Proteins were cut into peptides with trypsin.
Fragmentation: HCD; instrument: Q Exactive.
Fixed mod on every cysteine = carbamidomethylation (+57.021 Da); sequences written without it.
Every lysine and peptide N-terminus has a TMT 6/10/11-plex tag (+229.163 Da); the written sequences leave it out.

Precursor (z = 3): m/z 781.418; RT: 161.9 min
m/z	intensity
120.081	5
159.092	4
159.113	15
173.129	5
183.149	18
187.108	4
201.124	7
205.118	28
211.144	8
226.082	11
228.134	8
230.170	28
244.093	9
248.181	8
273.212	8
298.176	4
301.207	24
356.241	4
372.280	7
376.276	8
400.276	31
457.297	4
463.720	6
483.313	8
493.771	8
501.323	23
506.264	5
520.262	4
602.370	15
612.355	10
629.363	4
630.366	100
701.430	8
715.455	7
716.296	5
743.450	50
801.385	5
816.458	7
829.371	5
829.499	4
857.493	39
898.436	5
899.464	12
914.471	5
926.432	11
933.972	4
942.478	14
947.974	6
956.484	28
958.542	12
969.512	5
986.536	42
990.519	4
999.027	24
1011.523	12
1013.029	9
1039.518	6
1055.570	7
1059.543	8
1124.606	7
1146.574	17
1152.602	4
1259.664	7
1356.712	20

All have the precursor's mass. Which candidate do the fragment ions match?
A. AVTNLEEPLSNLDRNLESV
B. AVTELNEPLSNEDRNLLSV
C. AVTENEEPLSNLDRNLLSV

It's B: AVTELNEPLSNEDRNLLSV.

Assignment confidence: 99%
Annotation: 630.366 [b4]; 743.450 [b5]; 986.536 [b7]; 857.493 [b6]; 400.276 [b2]; 956.484 [b15++]; 230.170 [intact tag]; 205.118 [y2]; 301.207 [b1]; 501.323 [b3]; 1356.712 [y12]; 183.149 [int PL-CO]; 1146.574 [y10]; 602.370 [a4]; 899.464 [b14++]; 958.542 [a7]; 226.082 [int NE-H2O]; 612.355 [b4-H2O]; 1013.029 [b16++]; 244.093 [int NE]; 483.313 [b3-H2O]; 273.212 [a1]; 228.134 [int LN]; 211.144 [int PL]; 701.430 [y6]; 1059.543 [y9]; 816.458 [y7]; 372.280 [a2]; 201.124 [int VT]; 1259.664 [y11]; 715.455 [a5]; 947.974 [b15-NH3++]; 969.512 [b7-NH3]; 173.129 [int VT-CO]; 829.499 [a6]; 187.108 [y2-H2O]; 298.176 [int PLS]